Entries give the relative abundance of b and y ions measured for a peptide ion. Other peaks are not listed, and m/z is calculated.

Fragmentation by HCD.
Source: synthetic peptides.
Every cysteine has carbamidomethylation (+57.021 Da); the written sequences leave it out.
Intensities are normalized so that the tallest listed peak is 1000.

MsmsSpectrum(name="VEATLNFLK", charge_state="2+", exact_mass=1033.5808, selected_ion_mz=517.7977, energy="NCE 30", mz=np.array([147.113,229.118,260.197,261.158,300.155,368.224,401.203,407.265,521.308,634.392,735.440,806.477,935.520]), y=np.array([50,660,40,40,80,20,10,60,110,140,240,1000,300]), label=["y1","b2","y2","y4++","b3","y6++","b4","y3","y4","y5","y6","y7","y8"])

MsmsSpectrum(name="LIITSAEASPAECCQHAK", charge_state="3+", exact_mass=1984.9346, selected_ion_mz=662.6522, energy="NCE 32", mz=np.array([147.113,218.150,227.175,340.259,355.209,402.168,441.307,466.689,483.267,550.734,594.250,629.769,643.298,694.290,729.809,773.325,803.329,823.849,880.391,932.371,1003.408,1100.461,1187.493,1258.530,1387.573,1458.610,1545.642]), y=np.array([70,70,730,60,120,20,30,20,30,530,200,130,70,90,130,170,160,220,160,130,110,1000,360,210,80,20,20]), label=["y1","y2","b2","b3","y3","y6++","b4","y7++","y4","y9++","y10++","y11++","y5","y12++","y13++","y14++","y6","y15++","y16++","y7","y8","y9","y10","y11","y12","y13","y14"])

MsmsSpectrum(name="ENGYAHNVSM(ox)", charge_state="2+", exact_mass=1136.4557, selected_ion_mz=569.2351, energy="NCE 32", mz=np.array([166.053,244.093,253.085,301.114,603.255,672.274,674.293,786.317,885.385,894.377]), y=np.array([1000,70,650,50,130,110,150,130,140,140]), label=["y1","b2","y2","b3","y5","b6","y6","b7","b8","y8"])

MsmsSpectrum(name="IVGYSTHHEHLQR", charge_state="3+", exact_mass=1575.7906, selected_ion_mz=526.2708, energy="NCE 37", mz=np.array([175.119,213.160,270.181,277.164,303.178,410.215,416.262,478.744,529.268,553.320,572.784,654.316,682.363,682.826,732.361,819.422,956.481,1057.529,1144.561,1161.544]), y=np.array([290,210,40,10,160,210,160,390,130,480,340,140,580,930,310,1000,260,80,80,10]), label=["y1","b2","b3","y4++","y2","y6++","y3","y7++","y8++","y4","y9++","y10++","y5","y11++","y12++","y6","y7","y8","y9","b10"])

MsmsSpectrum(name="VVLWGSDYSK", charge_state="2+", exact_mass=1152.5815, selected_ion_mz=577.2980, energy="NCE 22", mz=np.array([147.113,199.144,234.145,312.228,397.208,421.688,478.230,498.307,512.235,527.764,555.329,599.267,656.289,842.368,955.452,1054.520]), y=np.array([10,1000,20,370,30,30,750,100,10,30,20,50,590,630,820,50]), label=["y1","b2","y2","b3","y3","y7++","y8++","b4","y4","y9++","b5","y5","y6","y7","y8","y9"])

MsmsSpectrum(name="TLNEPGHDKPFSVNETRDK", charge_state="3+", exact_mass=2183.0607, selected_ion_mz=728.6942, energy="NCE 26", mz=np.array([147.113,215.139,329.182,458.225,519.289,596.801,660.849,711.854,718.362,762.374,815.403,861.442,863.929,928.450,948.474,985.472,992.480,1192.596,1320.691]), y=np.array([42,167,104,146,42,62,62,42,21,104,62,42,1000,83,62,521,21,62,42]), label=["y1","b2","b3","b4","y4","y10++","y11++","b13++","y12++","y6","y14++","y7","y15++","y16++","y8","y17++","b9","y10","y11"])

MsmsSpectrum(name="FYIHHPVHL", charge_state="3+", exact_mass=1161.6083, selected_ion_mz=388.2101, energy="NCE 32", mz=np.array([132.102,233.145,269.161,301.674,311.139,368.229,370.204,426.746,465.282,508.277,516.264,561.282,602.341,698.341,739.400,852.484]), y=np.array([150,40,1000,120,90,150,430,70,560,40,20,40,220,40,90,20]), label=["y1","y4++","y2","y5++","b2","y3","y6++","y7++","y4","y8++","b8++","b4","y5","b5","y6","y7"])

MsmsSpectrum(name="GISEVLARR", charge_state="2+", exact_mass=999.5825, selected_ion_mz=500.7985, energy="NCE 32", mz=np.array([171.113,175.119,258.145,258.174,307.708,331.220,372.230,387.187,402.257,415.746,472.288,486.256,515.341,599.340,614.410,670.377,743.452,826.478,830.484]), y=np.array([490,990,210,60,590,60,150,170,180,1000,140,110,320,30,180,10,90,310,300]), label=["b2","y1","b3","y4++","y5++","y2","y6++","b4","y3","y7++","y8++","b5","y4","b6","y5","b7","y6","b8","y7"])

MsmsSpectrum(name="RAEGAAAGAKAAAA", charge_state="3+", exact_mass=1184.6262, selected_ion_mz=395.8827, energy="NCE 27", mz=np.array([161.092,243.127,278.646,280.164,314.164,315.682,357.188,414.210,431.261,477.759,485.247,502.298,513.278,548.797,556.284,559.320,627.321,630.357,684.342,701.394,755.379,883.474]), y=np.array([100,20,30,10,20,30,40,200,90,150,780,80,150,40,1000,440,110,150,60,20,120,10]), label=["y2","b5++","b6++","y7++","b7++","y8++","b3","b4","y5","b11++","b5","y6","b12++","b13++","b6","y7","b7","y8","b8","y9","b9","b10"])

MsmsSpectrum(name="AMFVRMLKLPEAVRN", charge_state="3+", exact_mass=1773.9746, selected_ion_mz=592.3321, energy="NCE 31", mz=np.array([133.061,203.085,343.185,350.153,388.230,399.727,459.267,489.275,545.817,588.310,594.343,605.323,685.363,713.422,736.363,786.956,798.447,849.447,852.476,926.542,977.542,1090.626]), y=np.array([50,70,750,20,50,100,150,20,540,150,20,30,1000,40,40,220,100,150,30,20,260,180]), label=["y1","b2","y6++","b3","y3","y7++","y4","b8++","b9++","y5","b10++","b5","y6","y12++","b6","y13++","y7","b7","y14++","y8","b8","b9"])

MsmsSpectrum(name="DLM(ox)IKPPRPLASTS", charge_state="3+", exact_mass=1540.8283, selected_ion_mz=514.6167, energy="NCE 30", mz=np.array([106.050,207.098,229.118,376.154,484.273,489.238,527.306,589.342,617.333,624.860,657.366,668.376,714.385,718.900,828.457,925.510]), y=np.array([1000,330,220,890,80,220,50,140,50,470,210,810,40,530,40,90]), label=["y1","y2","b2","b3","b8++","b4","y10++","b10++","b5","b11++","y12++","b12++","b6","b13++","y8","y9"])

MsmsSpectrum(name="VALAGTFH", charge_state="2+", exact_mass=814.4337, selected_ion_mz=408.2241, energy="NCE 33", mz=np.array([156.077,171.113,284.197,303.145,404.193,461.214,532.251,645.336,716.373]), y=np.array([1000,480,80,420,100,350,550,280,170]), label=["y1","b2","b3","y2","y3","y4","y5","y6","y7"])

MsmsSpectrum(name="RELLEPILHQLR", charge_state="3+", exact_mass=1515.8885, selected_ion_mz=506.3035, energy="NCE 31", mz=np.array([175.119,256.663,277.164,286.151,288.203,321.184,333.706,369.711,390.248,399.235,416.262,426.253,438.774,512.319,551.324,553.320,559.838,615.354,641.362,666.405,738.414,779.489,851.499,876.541,964.583,1005.584]), y=np.array([80,10,260,10,50,70,200,90,20,130,220,10,360,260,20,700,20,40,1000,630,40,110,300,160,130,10]), label=["y1","b4++","y4++","b2","y2","b5++","y5++","b6++","y6++","b3","y3","b7++","y7++","b4","b9++","y4","y9++","b10++","b5","y5","b6","y6","b7","y7","b8","y8"])